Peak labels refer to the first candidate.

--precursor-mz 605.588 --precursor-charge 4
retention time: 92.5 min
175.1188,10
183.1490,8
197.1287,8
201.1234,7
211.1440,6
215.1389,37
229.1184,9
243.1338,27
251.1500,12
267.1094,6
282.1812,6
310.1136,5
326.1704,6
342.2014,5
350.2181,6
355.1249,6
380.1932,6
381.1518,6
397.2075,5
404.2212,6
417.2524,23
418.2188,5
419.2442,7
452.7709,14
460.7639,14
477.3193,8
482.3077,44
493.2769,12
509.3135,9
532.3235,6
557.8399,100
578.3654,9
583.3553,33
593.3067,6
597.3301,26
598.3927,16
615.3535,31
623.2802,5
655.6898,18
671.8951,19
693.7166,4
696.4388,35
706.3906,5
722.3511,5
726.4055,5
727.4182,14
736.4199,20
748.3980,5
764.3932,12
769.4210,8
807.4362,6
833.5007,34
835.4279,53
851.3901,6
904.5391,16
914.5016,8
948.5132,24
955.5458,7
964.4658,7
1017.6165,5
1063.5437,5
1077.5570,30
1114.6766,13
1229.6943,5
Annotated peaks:
175.1188: y1 +R
482.3077: y4 +PPI
583.3553: y5 +T
696.4388: y6 +L
833.5007: y7 +H
417.2524: y7^2
904.5391: y8 +A
452.7709: y8^2
1017.6165: y9 +L
509.3135: y9^2
1114.6766: y10 +P
557.8399: y10^2
1229.6943: y11 +D
615.3535: y11^2
671.8951: y12^2 +I
736.4199: y13^2 +E
914.5016: y17^2
655.6898: y18^3 +H
726.4055: y20^3 +VI
769.4210: y21^3 +E
243.1338: b2 +LE
342.2014: b3 +V
764.3932: b7
835.4279: b8 +A
418.2188: b8^2
948.5132: b9 +L
1077.5570: b10 +E
727.4182: y13-H2O^2
215.1389: a2
807.4362: a8
183.1490: internal PL-CO
201.1234: internal EV-CO
211.1440: internal PL
229.1184: internal EV
251.1500: internal IH
282.1812: internal PLA
310.1136: internal HGD
326.1704: internal IDP
350.2181: internal VIH
381.1518: internal HGDA
397.2075: internal DPLA
532.3235: internal PLAHL
Potential peptides:
1. LEVIHGDALEIDPLAHLTPPIR | 99%
Mods: none | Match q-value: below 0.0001 | Organism: Paracoccus denitrificans | Measured neutral mass: 2418.323 Da

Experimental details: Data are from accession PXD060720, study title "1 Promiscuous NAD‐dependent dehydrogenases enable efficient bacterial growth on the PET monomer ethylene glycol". Taxonomy: Paracoccus denitrificans SD1. Sample conditions: material: cells. Proteins were cut into peptides with trypsin. Run on Orbitrap Exploris 480, fragmented with HCD.